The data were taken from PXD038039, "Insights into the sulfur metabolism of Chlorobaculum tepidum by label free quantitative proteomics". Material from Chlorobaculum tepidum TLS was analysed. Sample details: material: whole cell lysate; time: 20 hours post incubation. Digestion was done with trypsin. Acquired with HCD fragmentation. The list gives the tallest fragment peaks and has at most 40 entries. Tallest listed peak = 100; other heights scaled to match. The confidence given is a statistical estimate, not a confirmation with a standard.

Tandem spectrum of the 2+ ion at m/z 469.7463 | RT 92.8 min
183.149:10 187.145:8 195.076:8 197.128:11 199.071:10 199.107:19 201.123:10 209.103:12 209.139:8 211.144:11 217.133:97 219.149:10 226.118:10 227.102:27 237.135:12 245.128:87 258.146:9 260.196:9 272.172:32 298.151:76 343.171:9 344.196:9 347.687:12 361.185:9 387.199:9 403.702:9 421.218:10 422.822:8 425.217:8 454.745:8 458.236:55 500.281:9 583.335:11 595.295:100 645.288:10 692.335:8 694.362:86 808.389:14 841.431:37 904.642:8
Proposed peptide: PFVHADRP 0.99
Mods: none | Chemical formula: C43H63N13O11 | Calculated mass: 937.4770 Da | Share of listed intensity explained: 73% | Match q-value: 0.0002 | From protein: Aminomethyltransferase (gcvT, Q8KBJ9) | Residues: 358-365 | Species: Chlorobaculum tepidum | Stretches of unproven order: R7-P8
Assigned peaks:
209.10  int. HA
209.14  int. VH-CO
217.13  a2
237.14  int. VH
245.13  b2
272.17  y2
298.15  y5^2
343.17  int. ADR
344.20  b3
347.69  y6^2
387.20  y3
403.70  b7-NH3^2
421.22  y7^2
458.24  y4
595.30  y5
694.36  y6
841.43  y7